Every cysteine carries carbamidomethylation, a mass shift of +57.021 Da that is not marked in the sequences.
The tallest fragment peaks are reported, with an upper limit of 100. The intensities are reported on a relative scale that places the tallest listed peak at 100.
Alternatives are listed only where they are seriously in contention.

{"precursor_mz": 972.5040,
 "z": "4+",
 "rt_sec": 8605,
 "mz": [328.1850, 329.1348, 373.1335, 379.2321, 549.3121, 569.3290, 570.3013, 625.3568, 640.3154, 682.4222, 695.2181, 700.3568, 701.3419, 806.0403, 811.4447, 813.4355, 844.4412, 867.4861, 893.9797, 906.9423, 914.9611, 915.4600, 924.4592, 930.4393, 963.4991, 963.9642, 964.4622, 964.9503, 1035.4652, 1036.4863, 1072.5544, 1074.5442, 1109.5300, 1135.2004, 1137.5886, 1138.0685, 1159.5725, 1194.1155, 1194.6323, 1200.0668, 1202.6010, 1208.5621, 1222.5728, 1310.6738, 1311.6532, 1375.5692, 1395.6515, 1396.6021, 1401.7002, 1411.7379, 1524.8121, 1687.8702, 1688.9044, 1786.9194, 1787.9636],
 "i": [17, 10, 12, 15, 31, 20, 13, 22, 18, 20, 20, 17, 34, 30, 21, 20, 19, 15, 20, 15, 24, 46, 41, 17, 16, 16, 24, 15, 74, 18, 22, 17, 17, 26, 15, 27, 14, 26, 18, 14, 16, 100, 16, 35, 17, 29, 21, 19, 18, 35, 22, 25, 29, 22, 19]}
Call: VLDLQLEFDEQAVLMENIVYLTNSLELEHIEVK
Est. probability: 0.90
PTMs: none
Elemental formula: C175H280N40O57S
Theoretical neutral mass: 3885.9962 Da
Precursor mass error: -2.4 ppm
Share of listed intensity explained: 29%
Bond coverage: 15 of 32
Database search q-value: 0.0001
Residues the ladder does not order: V1-D3, L4-Q5, F8-E10, Q11-A12, M15-I18, N23-E26, L27-E28, H29-K33
Explained peaks: y5 at 625.36, y7 at 867.49, y11 at 1310.67, y12 at 1411.74, y13 at 1524.81, y14 at 1687.87, y14(2+) at 844.44, y15 at 1786.92, y15(2+) at 893.98, y19(2+) at 1137.59, y20(2+) at 1194.12, b3 at 328.19, b5 at 569.33, b6 at 682.42, b7 at 811.44, b10 at 1202.60, b12 at 1401.70, int(DEQ) at 373.13

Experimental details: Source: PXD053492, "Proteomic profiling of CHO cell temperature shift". Organism(s): Cricetulus griseus. Recorded for this sample: strain: CHO-K1 (monoclonal antibody producing); material: cells; medium: SFM-II; treatment: temperature shift to 31 °C. Peptides were generated by digestion with trypsin. These are HCD spectra acquired on Orbitrap Eclipse.